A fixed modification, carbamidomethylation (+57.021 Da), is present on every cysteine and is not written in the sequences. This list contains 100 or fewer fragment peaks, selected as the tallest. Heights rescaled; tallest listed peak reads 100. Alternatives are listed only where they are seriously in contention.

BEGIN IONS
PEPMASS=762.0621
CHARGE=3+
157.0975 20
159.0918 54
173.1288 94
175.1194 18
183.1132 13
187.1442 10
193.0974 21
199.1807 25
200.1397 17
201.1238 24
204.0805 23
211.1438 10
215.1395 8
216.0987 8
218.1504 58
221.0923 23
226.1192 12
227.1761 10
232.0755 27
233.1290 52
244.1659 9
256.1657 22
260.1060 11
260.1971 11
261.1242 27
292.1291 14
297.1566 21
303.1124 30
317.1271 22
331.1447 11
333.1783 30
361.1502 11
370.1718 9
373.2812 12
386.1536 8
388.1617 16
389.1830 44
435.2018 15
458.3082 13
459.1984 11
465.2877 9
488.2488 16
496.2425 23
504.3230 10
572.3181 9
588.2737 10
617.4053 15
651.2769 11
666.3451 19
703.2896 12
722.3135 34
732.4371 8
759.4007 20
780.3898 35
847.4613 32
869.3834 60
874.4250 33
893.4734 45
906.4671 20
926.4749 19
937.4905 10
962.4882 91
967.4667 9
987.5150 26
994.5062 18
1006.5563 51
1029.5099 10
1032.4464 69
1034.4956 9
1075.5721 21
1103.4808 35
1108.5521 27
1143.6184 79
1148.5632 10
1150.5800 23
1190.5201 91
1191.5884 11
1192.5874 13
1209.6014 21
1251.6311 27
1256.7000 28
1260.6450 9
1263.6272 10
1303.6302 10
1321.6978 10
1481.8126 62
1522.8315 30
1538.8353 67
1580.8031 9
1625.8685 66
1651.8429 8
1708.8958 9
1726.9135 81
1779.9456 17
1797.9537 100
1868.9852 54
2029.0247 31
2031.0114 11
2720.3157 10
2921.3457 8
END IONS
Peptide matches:
1. VGVCAATSGPGAIHLLNGLYDAK: almost certain
Theoretical neutral mass: 2283.1682 Da | Precursor error: -1.6 ppm | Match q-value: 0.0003 | Measured neutral mass: 2283.164 Da | Order not shown by the fragments: V1-G2, P10-A12, G18-L19, A22-K23
Ions assigned: 218.1504: y2 +AK, 333.1783: y3 +D, 496.2425: y4 +Y, 666.3451: y6 +GL, 780.3898: y7 +N, 893.4734: y8 +L, 1006.5563: y9 +L, 1143.6184: y10 +H, 572.3181: y10 2+, 1256.7000: y11 +I, 1481.8126: y14 +PGA, 1538.8353: y15 +G, 1625.8685: y16 +S, 1726.9135: y17 +T, 1797.9537: y18 +A, 1868.9852: y19 +A, 2029.0247: y20 +C, 157.0975: b2 +VG, 256.1657: b3 +V, 200.1397: y2-H2O, 201.1238: y2-NH3, 1708.8958: y17-H2O, 1779.9456: y18-H2O, 226.1192: int(PGA), 303.1124: int(CAA), 317.1271: int(GVC), 331.1447: int(VCA)

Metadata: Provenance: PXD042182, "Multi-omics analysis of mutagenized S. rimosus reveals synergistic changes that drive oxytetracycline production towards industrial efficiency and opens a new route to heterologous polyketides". Material from Streptomyces rimosus subsp. rimosus was analysed. Sample details: material: cells. The protease used was trypsin. For these measurements the instrument was Q Exactive HF. Charge deconvolution was applied to those fragments whose charge was readable.